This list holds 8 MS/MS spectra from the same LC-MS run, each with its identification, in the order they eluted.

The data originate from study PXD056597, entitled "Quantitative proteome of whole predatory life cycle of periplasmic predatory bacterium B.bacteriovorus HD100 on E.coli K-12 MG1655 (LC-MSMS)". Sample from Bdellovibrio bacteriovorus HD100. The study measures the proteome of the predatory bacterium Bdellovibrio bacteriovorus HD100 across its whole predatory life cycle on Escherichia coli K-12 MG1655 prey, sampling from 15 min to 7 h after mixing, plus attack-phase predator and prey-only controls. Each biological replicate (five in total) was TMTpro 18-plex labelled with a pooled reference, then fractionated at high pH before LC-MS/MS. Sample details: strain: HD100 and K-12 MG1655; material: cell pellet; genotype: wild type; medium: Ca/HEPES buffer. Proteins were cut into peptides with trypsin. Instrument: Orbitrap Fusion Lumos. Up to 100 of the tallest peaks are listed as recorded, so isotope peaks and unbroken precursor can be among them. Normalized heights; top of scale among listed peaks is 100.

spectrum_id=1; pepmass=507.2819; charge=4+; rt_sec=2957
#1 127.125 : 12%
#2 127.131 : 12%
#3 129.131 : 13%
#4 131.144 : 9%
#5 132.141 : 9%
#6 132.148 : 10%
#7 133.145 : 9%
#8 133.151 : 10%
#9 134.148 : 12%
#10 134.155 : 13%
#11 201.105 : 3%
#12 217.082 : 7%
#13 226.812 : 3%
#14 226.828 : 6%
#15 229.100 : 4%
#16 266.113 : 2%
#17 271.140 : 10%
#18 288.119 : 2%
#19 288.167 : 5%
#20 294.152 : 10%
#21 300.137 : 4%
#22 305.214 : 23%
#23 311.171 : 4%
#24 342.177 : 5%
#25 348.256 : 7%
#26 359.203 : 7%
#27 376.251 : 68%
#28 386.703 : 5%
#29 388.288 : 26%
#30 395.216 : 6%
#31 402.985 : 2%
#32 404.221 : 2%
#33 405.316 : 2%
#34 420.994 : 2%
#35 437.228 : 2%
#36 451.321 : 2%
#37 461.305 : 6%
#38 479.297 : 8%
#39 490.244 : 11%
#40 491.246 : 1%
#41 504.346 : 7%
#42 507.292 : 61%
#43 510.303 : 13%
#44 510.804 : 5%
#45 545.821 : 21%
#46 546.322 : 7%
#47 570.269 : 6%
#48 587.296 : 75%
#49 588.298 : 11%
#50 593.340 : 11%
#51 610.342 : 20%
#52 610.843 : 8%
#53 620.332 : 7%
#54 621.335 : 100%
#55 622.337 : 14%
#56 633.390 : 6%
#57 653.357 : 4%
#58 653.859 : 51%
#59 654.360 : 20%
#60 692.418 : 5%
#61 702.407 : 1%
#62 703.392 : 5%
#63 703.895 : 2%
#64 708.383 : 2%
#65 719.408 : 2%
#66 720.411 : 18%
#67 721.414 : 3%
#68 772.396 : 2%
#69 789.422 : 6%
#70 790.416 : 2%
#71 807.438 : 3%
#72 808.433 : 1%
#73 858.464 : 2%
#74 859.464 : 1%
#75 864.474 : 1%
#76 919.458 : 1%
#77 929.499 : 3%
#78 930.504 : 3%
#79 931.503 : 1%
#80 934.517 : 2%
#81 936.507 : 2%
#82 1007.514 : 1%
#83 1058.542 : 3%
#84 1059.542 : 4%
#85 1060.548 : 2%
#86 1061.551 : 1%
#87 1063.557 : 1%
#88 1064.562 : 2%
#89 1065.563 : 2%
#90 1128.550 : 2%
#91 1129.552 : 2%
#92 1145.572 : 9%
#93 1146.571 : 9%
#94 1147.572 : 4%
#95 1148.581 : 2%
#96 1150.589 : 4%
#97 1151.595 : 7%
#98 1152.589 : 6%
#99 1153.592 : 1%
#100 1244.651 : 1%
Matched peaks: 288.167 [y2], 359.203 [y3], 490.244 [y4], 587.296 [y5], 294.152 [y5++], 510.303 [y6++], 545.821 [y7++], 610.342 [y8++], 653.859 [y9++], 703.392 [y10++], 376.251 [b1], 621.335 [b3], 807.438 [b5], 1007.514 [b7], 271.140 [y2-NH3], 342.177 [y3-NH3], 570.269 [y5-NH3], 789.422 [b5-H2O], 919.458 [b6-NH3], 348.256 [a1], 479.297 [a2], 593.340 [a3], 201.105 [internal PM-CO], 217.082 [internal SE], 229.100 [internal PM], 288.119 [internal SEA], 300.137 [internal PMA], 504.346 [internal AK[+304.2071]], 633.390 [internal EAK[+304.2071]], 305.214 [tag ion], 127.125 [reporter ion], 127.131 [reporter ion], 129.131 [reporter ion], 131.144 [reporter ion], 132.141 [reporter ion], 132.148 [reporter ion], 133.145 [reporter ion], 133.151 [reporter ion], 134.148 [reporter ion], 134.155 [reporter ion], 491.246 [y4 isotope], 510.804 [y6++ isotope], 546.322 [y7++ isotope], 588.298 [y5 isotope], 610.843 [y8++ isotope], 622.337 [b3 isotope], 654.360 [y9++ isotope], 703.895 [y10++ isotope]
Candidate: [+304.2071]-AMNVSEAK[+304.2071]PMAP[+15.9949]R
Assignment confidence: 98%
Theoretical neutral mass: 2025.0996 Da
Bonds covered: 10 of 12

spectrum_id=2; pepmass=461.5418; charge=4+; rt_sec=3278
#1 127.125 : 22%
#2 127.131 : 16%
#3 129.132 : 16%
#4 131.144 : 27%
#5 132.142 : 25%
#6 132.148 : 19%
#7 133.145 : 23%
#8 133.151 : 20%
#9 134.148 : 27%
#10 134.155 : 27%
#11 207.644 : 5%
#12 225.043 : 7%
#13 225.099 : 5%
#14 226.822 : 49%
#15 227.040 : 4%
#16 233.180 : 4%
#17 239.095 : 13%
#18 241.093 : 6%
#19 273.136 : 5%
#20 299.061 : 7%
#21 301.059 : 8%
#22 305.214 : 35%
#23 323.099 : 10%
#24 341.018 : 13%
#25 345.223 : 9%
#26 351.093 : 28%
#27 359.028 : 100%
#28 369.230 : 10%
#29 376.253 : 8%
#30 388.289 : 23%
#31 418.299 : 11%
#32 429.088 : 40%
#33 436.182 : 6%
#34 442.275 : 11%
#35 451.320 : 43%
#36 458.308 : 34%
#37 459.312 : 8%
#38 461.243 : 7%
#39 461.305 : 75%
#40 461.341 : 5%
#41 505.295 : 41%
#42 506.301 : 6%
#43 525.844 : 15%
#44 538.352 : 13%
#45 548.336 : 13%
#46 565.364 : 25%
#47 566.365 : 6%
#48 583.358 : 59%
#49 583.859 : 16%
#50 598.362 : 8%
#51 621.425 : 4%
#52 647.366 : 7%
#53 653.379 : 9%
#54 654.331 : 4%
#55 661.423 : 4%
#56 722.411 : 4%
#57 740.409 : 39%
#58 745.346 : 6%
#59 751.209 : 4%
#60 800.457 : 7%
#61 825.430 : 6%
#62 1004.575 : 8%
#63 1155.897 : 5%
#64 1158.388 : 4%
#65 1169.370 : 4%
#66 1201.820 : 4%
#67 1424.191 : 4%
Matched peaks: 451.320 [y1], 565.364 [y2], 376.253 [b1], 505.295 [b2], 525.844 [b4++], 583.358 [b5++], 548.336 [y2-NH3], 661.423 [y3-NH3], 305.214 [tag ion], 127.125 [reporter ion], 127.131 [reporter ion], 129.132 [reporter ion], 131.144 [reporter ion], 132.142 [reporter ion], 132.148 [reporter ion], 133.145 [reporter ion], 133.151 [reporter ion], 134.148 [reporter ion], 134.155 [reporter ion], 506.301 [b2 isotope], 566.365 [y2 isotope], 583.859 [b5++ isotope]
Candidate: [+304.2071]-AEIK[+304.2071]DLNK[+304.2071]
Assignment confidence: 99%
Theoretical neutral mass: 1842.1396 Da
Bonds covered: 6 of 7

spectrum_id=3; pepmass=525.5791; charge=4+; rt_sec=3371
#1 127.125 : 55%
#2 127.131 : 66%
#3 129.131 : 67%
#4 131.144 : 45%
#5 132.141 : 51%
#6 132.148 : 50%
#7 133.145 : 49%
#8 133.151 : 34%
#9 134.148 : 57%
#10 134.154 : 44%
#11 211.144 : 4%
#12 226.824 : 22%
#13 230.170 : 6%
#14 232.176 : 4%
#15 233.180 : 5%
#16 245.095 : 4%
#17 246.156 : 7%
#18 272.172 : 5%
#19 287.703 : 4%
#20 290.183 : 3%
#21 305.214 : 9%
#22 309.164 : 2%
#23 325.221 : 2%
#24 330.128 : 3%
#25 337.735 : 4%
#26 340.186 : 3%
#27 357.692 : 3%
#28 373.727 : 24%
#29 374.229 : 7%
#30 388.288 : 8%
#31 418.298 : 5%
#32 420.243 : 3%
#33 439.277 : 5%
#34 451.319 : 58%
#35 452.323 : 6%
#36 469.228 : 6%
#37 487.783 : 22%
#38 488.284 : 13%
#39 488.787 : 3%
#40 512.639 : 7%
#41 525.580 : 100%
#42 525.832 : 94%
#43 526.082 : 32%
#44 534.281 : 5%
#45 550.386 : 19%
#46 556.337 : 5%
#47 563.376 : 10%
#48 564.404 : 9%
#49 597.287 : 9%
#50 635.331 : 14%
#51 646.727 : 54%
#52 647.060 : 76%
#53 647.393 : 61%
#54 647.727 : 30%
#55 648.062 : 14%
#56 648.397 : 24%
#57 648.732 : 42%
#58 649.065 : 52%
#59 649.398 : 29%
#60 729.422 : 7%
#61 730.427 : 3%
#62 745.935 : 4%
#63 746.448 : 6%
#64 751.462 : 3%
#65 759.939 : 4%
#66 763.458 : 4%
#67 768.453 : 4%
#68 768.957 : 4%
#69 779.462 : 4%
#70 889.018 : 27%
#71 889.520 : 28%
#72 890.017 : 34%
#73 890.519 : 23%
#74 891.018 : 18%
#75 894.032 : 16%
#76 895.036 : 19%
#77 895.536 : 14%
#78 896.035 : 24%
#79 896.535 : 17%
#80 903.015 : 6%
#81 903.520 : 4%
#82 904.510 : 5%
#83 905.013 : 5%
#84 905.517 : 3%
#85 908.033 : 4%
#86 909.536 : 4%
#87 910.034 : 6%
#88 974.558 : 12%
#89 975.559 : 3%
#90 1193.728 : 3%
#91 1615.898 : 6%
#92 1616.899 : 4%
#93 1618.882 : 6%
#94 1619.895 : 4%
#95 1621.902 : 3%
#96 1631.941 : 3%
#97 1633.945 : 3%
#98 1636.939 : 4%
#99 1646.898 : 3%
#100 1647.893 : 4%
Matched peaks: 451.319 [y1], 564.404 [y2], 563.376 [y4++], 763.458 [y8++], 418.298 [b1], 287.703 [b2++], 746.448 [b4], 373.727 [b4++], 974.558 [b6], 487.783 [b6++], 768.453 [b8++], 512.639 [b8+++], 729.422 [b4-NH3], 759.939 [b8-NH3++], 525.580 [prec++++], 305.214 [tag ion], 127.125 [reporter ion], 127.131 [reporter ion], 129.131 [reporter ion], 131.144 [reporter ion], 132.141 [reporter ion], 132.148 [reporter ion], 133.145 [reporter ion], 133.151 [reporter ion], 134.148 [reporter ion], 134.154 [reporter ion], 374.229 [b4++ isotope], 452.323 [y1 isotope], 488.284 [b6++ isotope], 488.787 [b6++ 2nd isotope], 525.832 [prec++++ isotope], 526.082 [prec++++ 2nd isotope], 730.427 [b4-NH3 isotope], 768.957 [b8++ isotope], 975.559 [b6 isotope]
Candidate: [+304.2071]-LRGDLDK[+304.2071]EIK[+304.2071]
Assignment confidence: 99%
Theoretical neutral mass: 2098.2932 Da
Bonds covered: 6 of 9

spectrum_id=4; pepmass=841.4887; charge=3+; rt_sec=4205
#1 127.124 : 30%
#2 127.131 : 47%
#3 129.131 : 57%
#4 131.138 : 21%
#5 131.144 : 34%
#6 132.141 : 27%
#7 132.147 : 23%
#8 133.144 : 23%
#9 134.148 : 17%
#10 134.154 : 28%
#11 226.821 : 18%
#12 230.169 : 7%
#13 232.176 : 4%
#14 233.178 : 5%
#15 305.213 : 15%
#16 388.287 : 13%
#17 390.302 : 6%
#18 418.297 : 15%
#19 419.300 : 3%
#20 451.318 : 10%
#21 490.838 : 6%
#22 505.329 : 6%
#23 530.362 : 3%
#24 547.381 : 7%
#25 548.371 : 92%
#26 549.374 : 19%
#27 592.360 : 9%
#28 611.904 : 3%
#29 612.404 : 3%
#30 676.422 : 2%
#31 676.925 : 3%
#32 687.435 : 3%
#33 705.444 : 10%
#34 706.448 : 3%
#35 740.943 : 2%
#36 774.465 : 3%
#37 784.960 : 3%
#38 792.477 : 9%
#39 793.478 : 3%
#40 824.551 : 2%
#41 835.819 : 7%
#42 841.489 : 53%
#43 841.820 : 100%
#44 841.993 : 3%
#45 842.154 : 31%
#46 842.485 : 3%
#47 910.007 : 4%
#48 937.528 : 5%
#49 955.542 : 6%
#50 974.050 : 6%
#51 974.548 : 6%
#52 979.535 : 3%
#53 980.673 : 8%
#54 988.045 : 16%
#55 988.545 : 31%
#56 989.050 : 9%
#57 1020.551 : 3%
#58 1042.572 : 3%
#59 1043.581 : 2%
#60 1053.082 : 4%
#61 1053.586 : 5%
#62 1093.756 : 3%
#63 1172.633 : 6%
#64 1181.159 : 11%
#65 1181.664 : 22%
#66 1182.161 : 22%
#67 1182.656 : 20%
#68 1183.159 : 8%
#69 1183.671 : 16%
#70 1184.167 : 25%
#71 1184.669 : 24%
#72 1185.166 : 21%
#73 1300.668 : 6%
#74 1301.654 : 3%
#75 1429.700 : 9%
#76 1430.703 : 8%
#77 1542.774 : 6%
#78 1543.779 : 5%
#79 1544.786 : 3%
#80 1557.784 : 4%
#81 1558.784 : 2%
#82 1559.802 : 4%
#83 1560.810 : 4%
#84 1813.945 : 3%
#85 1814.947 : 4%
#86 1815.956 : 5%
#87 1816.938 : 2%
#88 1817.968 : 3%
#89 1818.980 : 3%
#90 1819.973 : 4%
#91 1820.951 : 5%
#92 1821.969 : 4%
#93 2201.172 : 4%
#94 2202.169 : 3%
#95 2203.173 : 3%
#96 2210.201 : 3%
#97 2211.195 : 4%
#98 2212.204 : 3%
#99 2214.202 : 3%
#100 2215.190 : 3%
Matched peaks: 451.318 [y1], 548.371 [y2], 980.673 [y3], 490.838 [y3++], 1093.756 [y4], 547.381 [y4++], 611.904 [y5++], 676.422 [y6++], 740.943 [y7++], 1053.082 [y13++], 418.297 [b1], 505.329 [b2], 592.360 [b3], 705.444 [b4], 792.477 [b5], 955.542 [b6], 1042.572 [b7], 1300.668 [b9], 1429.700 [b10], 1542.774 [b11], 988.045 [b12++], 530.362 [y2-H2O], 687.435 [b4-H2O], 774.465 [b5-H2O], 937.528 [b6-H2O], 979.535 [b12-NH3++], 390.302 [a1], 835.819 [prec-NH3+++], 841.489 [prec+++], 305.213 [tag ion], 127.124 [reporter ion], 127.131 [reporter ion], 129.131 [reporter ion], 131.138 [reporter ion], 131.144 [reporter ion], 132.141 [reporter ion], 132.147 [reporter ion], 133.144 [reporter ion], 134.148 [reporter ion], 134.154 [reporter ion], 419.300 [b1 isotope], 549.374 [y2 isotope], 612.404 [y5++ isotope], 676.925 [y6++ isotope], 706.448 [b4 isotope], 793.478 [b5 isotope], 841.820 [prec+++ isotope], 842.154 [prec+++ 2nd isotope], 842.485 [prec+++ 3rd isotope], 988.545 [b12++ isotope], 989.050 [b12++ 2nd isotope], 1043.581 [b7 isotope], 1053.586 [y13++ isotope], 1430.703 [b10 isotope], 1543.779 [b11 isotope], 1544.786 [b11 2nd isotope]
Candidate: [+304.2071]-LSSLSYSEEELK[+304.2071]PK[+304.2071]
Assignment confidence: 99%
Theoretical neutral mass: 2521.4461 Da
Bonds covered: 13 of 13

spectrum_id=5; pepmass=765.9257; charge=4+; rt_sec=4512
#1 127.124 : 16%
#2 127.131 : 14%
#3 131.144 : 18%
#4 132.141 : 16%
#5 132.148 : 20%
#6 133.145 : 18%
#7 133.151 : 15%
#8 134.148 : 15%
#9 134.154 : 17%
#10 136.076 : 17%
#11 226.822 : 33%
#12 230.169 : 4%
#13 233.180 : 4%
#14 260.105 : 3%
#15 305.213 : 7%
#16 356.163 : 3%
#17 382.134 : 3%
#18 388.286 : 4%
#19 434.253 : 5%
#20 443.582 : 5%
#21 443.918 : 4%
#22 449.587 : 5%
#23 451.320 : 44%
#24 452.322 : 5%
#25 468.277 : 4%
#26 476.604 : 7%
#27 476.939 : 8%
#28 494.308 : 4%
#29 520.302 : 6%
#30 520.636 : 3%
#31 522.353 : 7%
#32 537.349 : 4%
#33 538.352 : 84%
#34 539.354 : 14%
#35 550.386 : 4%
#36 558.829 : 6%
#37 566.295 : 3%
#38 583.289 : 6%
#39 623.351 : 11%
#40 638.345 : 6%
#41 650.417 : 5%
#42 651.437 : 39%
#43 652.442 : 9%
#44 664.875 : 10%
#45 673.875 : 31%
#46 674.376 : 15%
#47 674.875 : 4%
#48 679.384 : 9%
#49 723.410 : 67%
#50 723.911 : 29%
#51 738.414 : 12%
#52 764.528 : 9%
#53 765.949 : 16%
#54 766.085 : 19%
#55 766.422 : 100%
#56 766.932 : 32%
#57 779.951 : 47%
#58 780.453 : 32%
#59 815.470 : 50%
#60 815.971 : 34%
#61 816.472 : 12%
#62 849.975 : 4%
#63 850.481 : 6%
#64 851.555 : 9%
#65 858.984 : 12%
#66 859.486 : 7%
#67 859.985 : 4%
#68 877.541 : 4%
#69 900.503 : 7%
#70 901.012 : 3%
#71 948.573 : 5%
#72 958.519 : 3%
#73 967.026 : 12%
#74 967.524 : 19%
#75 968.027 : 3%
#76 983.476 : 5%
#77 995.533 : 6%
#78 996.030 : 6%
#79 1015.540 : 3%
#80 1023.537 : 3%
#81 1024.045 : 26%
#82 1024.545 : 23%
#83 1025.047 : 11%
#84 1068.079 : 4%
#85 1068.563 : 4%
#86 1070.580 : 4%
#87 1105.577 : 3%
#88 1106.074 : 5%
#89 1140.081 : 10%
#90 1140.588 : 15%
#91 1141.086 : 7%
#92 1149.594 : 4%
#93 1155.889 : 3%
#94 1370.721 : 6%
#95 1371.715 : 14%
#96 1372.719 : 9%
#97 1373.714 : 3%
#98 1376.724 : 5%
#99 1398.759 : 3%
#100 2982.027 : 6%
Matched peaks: 451.320 [y1], 538.352 [y2], 651.437 [y3], 851.555 [y5], 468.277 [b1], 494.308 [b3++], 558.829 [b4++], 623.351 [b5++], 673.875 [b6++], 723.410 [b7++], 779.951 [b8++], 815.470 [b9++], 858.984 [b10++], 967.026 [b12++], 995.533 [b13++], 1024.045 [b14++], 1105.577 [b15++], 664.875 [b6-H2O++], 849.975 [b10-H2O++], 850.481 [b10-NH3++], 900.503 [b11-H2O++], 958.519 [b12-NH3++], 1015.540 [b14-NH3++], 1140.081 [b16-H2O++], 1140.588 [b16-NH3++], 136.076 [Imm-Y], 305.213 [tag ion], 127.124 [reporter ion], 127.131 [reporter ion], 131.144 [reporter ion], 132.141 [reporter ion], 132.148 [reporter ion], 133.145 [reporter ion], 133.151 [reporter ion], 134.148 [reporter ion], 134.154 [reporter ion], 452.322 [y1 isotope], 539.354 [y2 isotope], 652.442 [y3 isotope], 674.376 [b6++ isotope], 674.875 [b6++ 2nd isotope], 723.911 [b7++ isotope], 780.453 [b8++ isotope], 815.971 [b9++ isotope], 816.472 [b9++ 2nd isotope], 859.486 [b10++ isotope], 859.985 [b10++ 2nd isotope], 901.012 [b11-H2O++ isotope], 967.524 [b12++ isotope], 968.027 [b12++ 2nd isotope], 996.030 [b13++ isotope], 1024.545 [b14++ isotope], 1025.047 [b14++ 2nd isotope], 1106.074 [b15++ isotope], 1141.086 [b16-NH3++ isotope]
Candidate: [+304.2071]-YSK[+304.2071]EETVLASTDGGYSLISK[+304.2071]
Assignment confidence: 99%
Theoretical neutral mass: 3059.6848 Da
Bonds covered: 16 of 19

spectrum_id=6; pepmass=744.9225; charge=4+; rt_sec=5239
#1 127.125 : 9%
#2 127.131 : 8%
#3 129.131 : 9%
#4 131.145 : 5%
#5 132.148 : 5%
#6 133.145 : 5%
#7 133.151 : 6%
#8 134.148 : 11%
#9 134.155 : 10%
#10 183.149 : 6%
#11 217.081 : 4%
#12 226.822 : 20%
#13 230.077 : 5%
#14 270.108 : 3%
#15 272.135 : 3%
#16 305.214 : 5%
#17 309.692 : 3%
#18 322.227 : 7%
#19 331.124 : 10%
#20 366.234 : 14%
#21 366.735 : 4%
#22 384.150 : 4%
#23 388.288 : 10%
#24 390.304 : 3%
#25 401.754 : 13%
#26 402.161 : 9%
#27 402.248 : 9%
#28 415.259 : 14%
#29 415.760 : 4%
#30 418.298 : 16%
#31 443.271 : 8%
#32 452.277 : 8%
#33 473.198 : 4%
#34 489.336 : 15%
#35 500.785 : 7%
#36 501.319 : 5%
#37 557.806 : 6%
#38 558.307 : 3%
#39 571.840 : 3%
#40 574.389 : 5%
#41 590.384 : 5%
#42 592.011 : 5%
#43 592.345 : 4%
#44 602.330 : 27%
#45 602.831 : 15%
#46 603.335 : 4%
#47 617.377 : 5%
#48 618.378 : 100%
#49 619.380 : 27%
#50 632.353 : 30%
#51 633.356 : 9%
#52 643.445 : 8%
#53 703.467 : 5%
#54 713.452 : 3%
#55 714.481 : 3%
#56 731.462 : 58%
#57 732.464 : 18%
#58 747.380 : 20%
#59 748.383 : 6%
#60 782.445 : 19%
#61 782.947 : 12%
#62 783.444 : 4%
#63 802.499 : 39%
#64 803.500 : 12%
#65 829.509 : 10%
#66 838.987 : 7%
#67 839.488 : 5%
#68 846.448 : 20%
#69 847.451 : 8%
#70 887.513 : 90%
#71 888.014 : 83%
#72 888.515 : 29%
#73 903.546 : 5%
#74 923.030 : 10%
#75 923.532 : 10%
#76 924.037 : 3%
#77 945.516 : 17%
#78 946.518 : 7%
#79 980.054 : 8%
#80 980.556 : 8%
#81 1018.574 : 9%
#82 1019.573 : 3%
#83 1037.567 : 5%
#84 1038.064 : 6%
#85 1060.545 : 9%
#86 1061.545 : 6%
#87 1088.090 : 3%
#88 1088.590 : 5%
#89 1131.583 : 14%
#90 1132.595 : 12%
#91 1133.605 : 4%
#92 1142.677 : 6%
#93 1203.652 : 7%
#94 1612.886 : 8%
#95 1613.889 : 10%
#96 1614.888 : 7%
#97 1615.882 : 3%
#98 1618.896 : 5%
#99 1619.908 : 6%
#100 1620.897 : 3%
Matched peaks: 402.248 [y3], 501.319 [y4], 632.353 [y5], 747.380 [y6], 846.448 [y7], 945.516 [y8], 1060.545 [y9], 1131.583 [y10], 782.445 [y11++], 838.987 [y12++], 887.513 [y13++], 592.011 [y13+++], 923.030 [y14++], 980.054 [y15++], 1037.567 [y16++], 1088.090 [y17++], 418.298 [b1], 489.336 [b2], 618.378 [b3], 731.462 [b4], 802.499 [b5], 903.546 [b6], 1018.574 [b7], 1203.652 [b9], 272.135 [y2-NH3], 713.452 [b4-H2O], 390.304 [a1], 590.384 [a3], 703.467 [a4], 217.081 [internal TD], 230.077 [internal DN], 331.124 [internal TDN], 402.161 [internal ATDN], 643.445 [internal PIK[+304.2071]], 714.481 [internal APIK[+304.2071]], 829.509 [internal PIK[+304.2071]AD], 305.214 [tag ion], 127.125 [reporter ion], 127.131 [reporter ion], 129.131 [reporter ion], 131.145 [reporter ion], 132.148 [reporter ion], 133.145 [reporter ion], 133.151 [reporter ion], 134.148 [reporter ion], 134.155 [reporter ion], 592.345 [y13+++ isotope], 619.380 [b3 isotope], 633.356 [y5 isotope], 732.464 [b4 isotope], 748.383 [y6 isotope], 782.947 [y11++ isotope], 783.444 [y11++ 2nd isotope], 803.500 [b5 isotope], 839.488 [y12++ isotope], 847.451 [y7 isotope], 888.014 [y13++ isotope], 888.515 [y13++ 2nd isotope], 923.532 [y14++ isotope], 924.037 [y14++ 2nd isotope], 946.518 [y8 isotope], 980.556 [y15++ isotope], 1019.573 [b7 isotope], 1038.064 [y16++ isotope], 1061.545 [y9 isotope], 1088.590 [y17++ isotope], 1132.595 [y10 isotope], 1133.605 [y10 2nd isotope]
Candidate: [+304.2071]-IAEIATDNAPIK[+304.2071]ADVVDMVINR
Assignment confidence: 99%
Theoretical neutral mass: 2975.6611 Da
Bonds covered: 19 of 21

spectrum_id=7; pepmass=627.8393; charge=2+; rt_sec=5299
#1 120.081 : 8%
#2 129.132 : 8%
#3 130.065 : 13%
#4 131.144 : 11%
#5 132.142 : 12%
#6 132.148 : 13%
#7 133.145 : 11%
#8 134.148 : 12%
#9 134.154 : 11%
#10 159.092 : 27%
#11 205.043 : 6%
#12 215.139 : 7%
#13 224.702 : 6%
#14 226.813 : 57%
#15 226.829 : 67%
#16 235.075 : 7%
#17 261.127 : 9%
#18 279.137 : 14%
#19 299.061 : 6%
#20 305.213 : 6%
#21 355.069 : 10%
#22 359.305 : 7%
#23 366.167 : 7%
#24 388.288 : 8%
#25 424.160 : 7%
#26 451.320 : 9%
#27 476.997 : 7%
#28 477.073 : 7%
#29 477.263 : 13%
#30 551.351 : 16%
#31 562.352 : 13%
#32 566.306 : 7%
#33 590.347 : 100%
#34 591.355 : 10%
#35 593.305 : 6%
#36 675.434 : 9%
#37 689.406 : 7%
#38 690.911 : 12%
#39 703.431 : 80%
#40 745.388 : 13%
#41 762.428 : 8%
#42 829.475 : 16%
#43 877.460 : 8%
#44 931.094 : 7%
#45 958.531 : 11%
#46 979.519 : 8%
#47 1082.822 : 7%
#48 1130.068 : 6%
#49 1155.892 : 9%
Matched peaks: 279.137 [y2], 366.167 [y3], 477.263 [b2], 590.347 [b3], 703.431 [b4], 215.139 [y2-CH4SO], 261.127 [y2-H2O], 958.531 [b6-H2O], 562.352 [a3], 675.434 [a4], 235.075 [internal SM[+15.9949]], 159.092 [Imm-W], 305.213 [tag ion], 129.132 [reporter ion], 131.144 [reporter ion], 132.142 [reporter ion], 132.148 [reporter ion], 133.145 [reporter ion], 134.148 [reporter ion], 134.154 [reporter ion], 591.355 [b3 isotope]
Candidate: [+304.2071]-DGLIWSM[+15.9949]L
Assignment confidence: 98%
Theoretical neutral mass: 1253.6651 Da
Bonds covered: 5 of 7

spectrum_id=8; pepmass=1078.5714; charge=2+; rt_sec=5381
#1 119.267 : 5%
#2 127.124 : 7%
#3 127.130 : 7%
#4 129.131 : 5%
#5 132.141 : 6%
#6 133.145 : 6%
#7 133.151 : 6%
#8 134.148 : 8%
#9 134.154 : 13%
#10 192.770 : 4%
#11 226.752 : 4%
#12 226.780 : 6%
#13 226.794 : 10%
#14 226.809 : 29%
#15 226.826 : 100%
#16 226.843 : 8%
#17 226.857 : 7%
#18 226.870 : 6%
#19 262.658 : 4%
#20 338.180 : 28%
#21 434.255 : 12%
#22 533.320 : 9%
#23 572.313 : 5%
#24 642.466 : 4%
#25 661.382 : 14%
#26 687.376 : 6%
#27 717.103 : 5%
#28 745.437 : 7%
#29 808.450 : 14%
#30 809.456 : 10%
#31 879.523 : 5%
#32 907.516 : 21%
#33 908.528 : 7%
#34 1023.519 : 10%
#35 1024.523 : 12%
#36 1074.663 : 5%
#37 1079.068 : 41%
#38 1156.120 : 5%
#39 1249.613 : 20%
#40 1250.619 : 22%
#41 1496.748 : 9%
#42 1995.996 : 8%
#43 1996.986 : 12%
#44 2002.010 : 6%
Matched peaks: 338.180 [y2], 1023.519 [y9], 1249.613 [y11], 434.255 [b1], 533.320 [b2], 661.382 [b3], 808.450 [b4], 907.516 [b5], 879.523 [a5], 127.124 [reporter ion], 127.130 [reporter ion], 129.131 [reporter ion], 132.141 [reporter ion], 133.145 [reporter ion], 133.151 [reporter ion], 134.148 [reporter ion], 134.154 [reporter ion], 809.456 [b4 isotope], 908.528 [b5 isotope], 1024.523 [y9 isotope], 1250.619 [y11 isotope]
Candidate: [+304.2071]-EVQFVPEPLAAAFDYR
Assignment confidence: 90%
Theoretical neutral mass: 2155.1274 Da
Bonds covered: 7 of 15